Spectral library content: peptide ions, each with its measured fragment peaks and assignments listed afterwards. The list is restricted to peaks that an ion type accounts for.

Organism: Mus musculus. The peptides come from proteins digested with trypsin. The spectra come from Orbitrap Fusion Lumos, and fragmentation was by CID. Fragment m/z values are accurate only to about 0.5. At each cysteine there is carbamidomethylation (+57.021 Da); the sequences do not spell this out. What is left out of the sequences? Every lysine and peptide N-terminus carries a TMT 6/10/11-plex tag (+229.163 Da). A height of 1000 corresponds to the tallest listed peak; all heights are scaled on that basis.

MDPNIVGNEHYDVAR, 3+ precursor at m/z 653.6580
345.18/314 <y3>
380.73/177 <y6(2+)>
460.17/182 <y4>
476.30/989 <b2>
502.13/105 <y8(2+)>
530.77/481 <y9(2+)>
580.35/384 <y10(2+)>
600.42/263 <b9(2+)>
623.28/465 <y5>
637.07/125 <y11(2+)>
647.84/287 <prec-H2O(3+)>
668.90/198 <b10(2+)>
687.25/1000 <b4>
688.39/167 <b4 iso1>
742.51/999 <y13(2+)>
760.29/427 <y6>
761.25/111 <y6 iso1>
800.20/878 <y14(2+)>
807.95/686 <b12(2+)>
893.02/203 <b14(2+)>
899.42/290 <b6>
1003.34/103 <y8>
1043.34/129 <y9-NH3>
1060.29/608 <y9>
1061.43/191 <y9 iso1>
1159.36/158 <y10>
1160.39/92 <y10 iso1>
Assignment confidence: 99%

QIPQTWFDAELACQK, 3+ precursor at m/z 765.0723
376.13/384 <y1>
377.01/72 <y1 iso1>
471.24/373 <b2>
472.29/80 <b2 iso1>
489.28/65 <y6(2+)>
504.43/355 <y2>
656.04/83 <y9(2+)>
658.97/206 <b9(2+)>
664.41/767 <y3>
665.31/113 <y3 iso1>
696.32/152 <b4>
714.41/65 <b10-H2O(2+)>
723.47/582 <b10(2+)>
735.55/665 <y4>
749.37/116 <y10(2+)>
779.86/585 <b11(2+)>
797.61/303 <b5>
815.54/1000 <b12(2+)>
848.46/161 <y5>
983.39/239 <b6>
984.40/89 <b6 iso1>
Assignment confidence: 99%

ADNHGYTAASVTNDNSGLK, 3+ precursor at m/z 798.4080
362.75/75 <b5(2+)>
376.23/459 <y1>
416.11/127 <b2>
444.38/195 <b6(2+)>
489.23/123 <y2>
530.10/253 <b3 or b8(2+)>
539.16/88 <y8(2+)>
546.31/360 <y3>
547.31/150 <y3 iso1>
565.99/915 <b9(2+)>
609.47/562 <b10(2+)>
633.40/267 <y4>
634.34/88 <y4 iso1>
658.88/184 <b11(2+) or y11-H2O(2+)>
709.63/660 <b12(2+)>
747.30/308 <y5>
748.43/115 <y5 iso1>
757.40/122 <b13-H2O(2+)>
766.85/492 <b13(2+)>
824.33/462 <b14(2+)>
862.23/248 <y6>
881.17/456 <b15(2+)>
915.49/134 <b16-H2O(2+)>
924.54/438 <b16(2+)>
943.73/84 <b17-H2O(2+)>
952.84/205 <b17(2+)>
976.44/543 <y7>
977.64/205 <y7 iso1>
989.56/95 <y17(2+)>
1009.66/1000 <b18(2+)>
1059.24/110 <b8>
1077.35/834 <y8>
1078.35/511 <y8 iso1>
1130.31/137 <b9>
1176.38/146 <y9>
1263.62/206 <y10>
1264.73/126 <y10 iso1>
Assignment confidence: 99%

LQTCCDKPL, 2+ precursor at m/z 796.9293
315.07/26 <a1>
343.17/76 <b1>
471.22/83 <b2>
568.32/117 <y3-H2O>
572.30/35 <b3>
586.42/490 <y3>
682.82/571 <b7(2+)>
788.01/224 <prec-H2O(2+)>
861.23/32 <y5>
892.20/19 <b5>
1007.34/1000 <b6>
1021.31/56 <y6>
1022.15/26 <y6 iso1>
1122.34/110 <y7>
1250.23/96 <y8>
Assignment confidence: 99%

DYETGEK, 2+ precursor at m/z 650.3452
345.09/591 <b1>
358.14/74 <y1-H2O>
376.26/759 <y1>
480.16/89 <a2>
508.21/240 <b2>
562.40/448 <y3>
609.24/151 <a3>
637.25/705 <b3>
638.30/65 <b3 iso1>
641.37/1000 <prec-H2O(2+)>
663.23/634 <y4>
738.28/190 <b4>
774.27/78 <y5-H2O>
792.37/315 <y5>
795.18/88 <b5>
924.27/533 <b6>
955.46/767 <y6>
Assignment confidence: 99%